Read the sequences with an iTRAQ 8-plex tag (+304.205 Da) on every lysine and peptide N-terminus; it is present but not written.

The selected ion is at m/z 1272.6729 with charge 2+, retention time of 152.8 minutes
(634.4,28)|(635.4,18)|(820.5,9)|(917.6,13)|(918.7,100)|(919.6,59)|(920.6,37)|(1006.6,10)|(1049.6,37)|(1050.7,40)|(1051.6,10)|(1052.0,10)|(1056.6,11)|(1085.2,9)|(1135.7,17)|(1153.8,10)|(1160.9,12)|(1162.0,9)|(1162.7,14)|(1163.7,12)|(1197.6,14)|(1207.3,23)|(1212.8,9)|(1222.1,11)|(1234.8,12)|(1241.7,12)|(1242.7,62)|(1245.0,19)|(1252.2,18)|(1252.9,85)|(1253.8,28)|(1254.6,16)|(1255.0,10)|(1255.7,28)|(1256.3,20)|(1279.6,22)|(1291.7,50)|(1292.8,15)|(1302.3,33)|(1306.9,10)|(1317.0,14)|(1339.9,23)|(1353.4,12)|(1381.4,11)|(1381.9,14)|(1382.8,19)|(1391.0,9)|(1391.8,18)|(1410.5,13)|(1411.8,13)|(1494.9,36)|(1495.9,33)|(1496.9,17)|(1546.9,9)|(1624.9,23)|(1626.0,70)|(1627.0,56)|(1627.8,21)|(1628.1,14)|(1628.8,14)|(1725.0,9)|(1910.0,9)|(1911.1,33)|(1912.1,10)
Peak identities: [(918.7, "y5"), (1049.6, "y6"), (1162.7, "y7"), (1291.7, "y8"), (1624.9, "y11"), (1910.0, "y13"), (634.4, "b3"), (820.5, "b4"), (1006.6, "b6"), (1153.8, "b7"), (1252.9, "b8"), (1381.9, "b9"), (1494.9, "b10"), (1626.0, "b11"), (1135.7, "b7-H2O"), (1234.8, "b8-H2O"), (1163.7, "y7 M+1"), (1253.8, "b8 M+1"), (1292.8, "y8 M+1"), (1495.9, "b10 M+1"), (1627.0, "b11 M+1")]
Call: TIDWVSFVEIMPQNQK via the M+1 peak
Confidence in the match: likely, 80%

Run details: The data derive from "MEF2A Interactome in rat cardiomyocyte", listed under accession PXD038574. The origin of the sample is Rattus norvegicus. Experimental condition: strain: Sprague Dawley; material: primary neonatal cardiomyocytes; treatment: anti-Flag immunoprecipitation; medium: DMEM/F12 with 10% fetal bovine serum; mixed conditions: 3 Flag-MEF2A transfected and 3 non-transfected control IPs. Proteolysis was carried out with trypsin. Note that the data were acquired on Orbitrap Fusion with CID fragmentation. Fragments were measured at unit resolution, so match them within 0.5 m/z.